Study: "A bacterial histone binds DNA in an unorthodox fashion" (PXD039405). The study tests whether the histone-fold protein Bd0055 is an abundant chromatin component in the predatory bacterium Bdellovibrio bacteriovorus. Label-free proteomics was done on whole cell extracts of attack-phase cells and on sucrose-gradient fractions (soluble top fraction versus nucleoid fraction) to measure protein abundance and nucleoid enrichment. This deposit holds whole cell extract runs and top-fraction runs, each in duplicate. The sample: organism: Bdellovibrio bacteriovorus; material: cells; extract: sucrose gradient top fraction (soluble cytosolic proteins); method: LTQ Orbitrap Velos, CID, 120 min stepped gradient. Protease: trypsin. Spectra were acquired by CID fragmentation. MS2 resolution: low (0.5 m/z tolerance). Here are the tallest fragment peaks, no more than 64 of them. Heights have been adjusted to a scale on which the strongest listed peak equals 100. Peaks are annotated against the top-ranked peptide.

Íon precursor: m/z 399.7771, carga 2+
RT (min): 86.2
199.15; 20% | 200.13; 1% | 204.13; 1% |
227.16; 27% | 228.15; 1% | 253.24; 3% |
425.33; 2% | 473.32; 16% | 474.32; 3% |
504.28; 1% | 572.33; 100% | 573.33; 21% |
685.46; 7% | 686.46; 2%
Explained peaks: 204.13 is y2; 473.32 is y5; 572.33 is y6; 685.46 is y7; 227.16 is b2; 425.33 is b4; 199.15 is a2; 474.32 is y5 isotope; 573.33 is y6 isotope; 686.46 is y7 isotope
Sequence: ILVVGLGK, 99%
PTMs: none; Formula: C38H71N9O9; Explained intensity: 97%; Measured neutral mass: 797.540 Da